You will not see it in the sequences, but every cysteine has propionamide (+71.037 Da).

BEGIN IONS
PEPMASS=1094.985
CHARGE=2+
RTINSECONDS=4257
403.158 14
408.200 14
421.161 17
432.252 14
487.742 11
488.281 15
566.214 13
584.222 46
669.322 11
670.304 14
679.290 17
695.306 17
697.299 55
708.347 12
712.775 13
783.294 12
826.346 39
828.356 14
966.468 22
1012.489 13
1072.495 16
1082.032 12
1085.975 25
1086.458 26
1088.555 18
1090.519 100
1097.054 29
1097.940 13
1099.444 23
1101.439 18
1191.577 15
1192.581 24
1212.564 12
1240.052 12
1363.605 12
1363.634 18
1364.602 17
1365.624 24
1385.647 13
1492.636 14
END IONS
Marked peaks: 488.281 [y_4], 1090.519 [y_10], 1191.577 [y_11 +T], 1363.605 [y_13 +N[+0.9840]G], 1492.636 [y_14 +E], 421.161 [b_4], 584.222 [b_5 +Y], 697.299 [b_6 +L], 826.346 [b_7 +E], 1099.444 [b_10 +N[+0.9840]GT], 1072.495 [y_10-H2O], 566.214 [b_5-H2O], 679.290 [b_6-H2O], 1085.975 [prec-H2O²⁺], 1086.458 [prec-NH3²⁺], 1364.602 [y_13 isotope]
Putative peptide: ASMMYLEN[+0.9840]GTPDTAAM[+15.9949]ALER (65%); ASMMYLEN[+0.9840]GTP[+15.9949]DTAAMALER (15%)

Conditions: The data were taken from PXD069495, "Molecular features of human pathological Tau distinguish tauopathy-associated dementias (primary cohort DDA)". The sample was prepared from Homo sapiens. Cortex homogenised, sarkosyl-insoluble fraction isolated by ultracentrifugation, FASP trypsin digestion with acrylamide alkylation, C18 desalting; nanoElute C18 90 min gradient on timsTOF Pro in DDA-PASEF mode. Sample details: material: cerebral cortex; clinical group: Alzheimer disease; extract: sarkosyl-insoluble fraction. Digested with trypsin. Note that the instrument was timsTOF Pro.